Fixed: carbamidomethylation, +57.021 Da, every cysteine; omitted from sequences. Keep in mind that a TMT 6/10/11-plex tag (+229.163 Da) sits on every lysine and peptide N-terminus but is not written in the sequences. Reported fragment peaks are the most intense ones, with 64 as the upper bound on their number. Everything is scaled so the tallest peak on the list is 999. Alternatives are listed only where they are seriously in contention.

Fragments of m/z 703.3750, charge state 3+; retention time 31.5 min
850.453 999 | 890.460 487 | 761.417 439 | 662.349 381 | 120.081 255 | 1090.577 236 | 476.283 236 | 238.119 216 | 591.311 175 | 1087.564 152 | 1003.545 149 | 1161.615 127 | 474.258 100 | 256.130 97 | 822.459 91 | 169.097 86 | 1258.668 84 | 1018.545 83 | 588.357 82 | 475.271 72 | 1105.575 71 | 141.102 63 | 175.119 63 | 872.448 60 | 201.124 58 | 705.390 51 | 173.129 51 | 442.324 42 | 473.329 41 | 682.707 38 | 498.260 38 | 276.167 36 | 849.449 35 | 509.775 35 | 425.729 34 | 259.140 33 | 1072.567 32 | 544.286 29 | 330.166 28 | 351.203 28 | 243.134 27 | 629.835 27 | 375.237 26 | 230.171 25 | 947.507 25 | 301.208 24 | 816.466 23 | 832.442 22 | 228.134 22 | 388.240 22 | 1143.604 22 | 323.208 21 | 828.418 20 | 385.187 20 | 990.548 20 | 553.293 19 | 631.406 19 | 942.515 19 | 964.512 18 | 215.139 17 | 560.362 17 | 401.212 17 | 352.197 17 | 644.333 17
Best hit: ASSLDFPASLEVADTVTR (prob. 99%)
Mods: only the fixed ones
Calculated monoisotopic mass: 2107.1000 Da
Share of listed intensity explained: 89%
Cleavages seen: 16 of 17
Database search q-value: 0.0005
Source protein: Uncharacterized protein (CHLRE_02g102050v5, A0A2K3E2D1)
Organism: Chlamydomonas reinhardtii
Residues the ladder does not order: D5-F6
Assignments: y1 = 175.12 | y2 = 276.17 | y3 = 375.24 | y4 = 476.28 | y5 = 591.31 | y6 = 662.35 | y7 = 761.42 | y8 = 890.46 | y9 = 1003.55 | y10 = 1090.58 | y11 = 1161.62 | y12 = 1258.67 | y12++ = 629.84 | b1 = 301.21 | b2 = 388.24 | b3 = 475.27 | b4 = 588.36 | b6 = 850.45 | b7 = 947.51 | b8 = 1018.55 | b9 = 1105.58 | y2-NH3 = 259.14 | y6-H2O = 644.33 | y8-H2O = 872.45 | y10-H2O = 1072.57 | y11-H2O = 1143.60 | b6-H2O = 832.44 | b9-H2O = 1087.56 | a4 = 560.36 | a6 = 822.46 | a8 = 990.55 | internal PA-CO = 141.10 | internal PA = 169.10 | internal SL-CO = 173.13 | internal SL = 201.12 | internal LE-CO = 215.14 | internal PAS-H2O = 238.12 | internal LE = 243.13 | internal PAS = 256.13 | internal SLE = 330.17 | internal PASLE = 498.26 | imm F = 120.08 | tag ion = 230.17

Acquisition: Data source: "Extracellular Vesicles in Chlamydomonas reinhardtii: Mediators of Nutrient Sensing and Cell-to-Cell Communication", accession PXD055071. Species of origin: Chlamydomonas reinhardtii. Cells grown in TAP or nitrogen-free TAP under continuous light at 25 °C; extracellular vesicles isolated from culture medium and proteins analysed by LC-MS/MS on an Orbitrap Fusion. The sample: material: extracellular vesicles from culture medium. Cleavage enzyme: trypsin. Spectra were acquired by HCD fragmentation; the instrument was Orbitrap Fusion.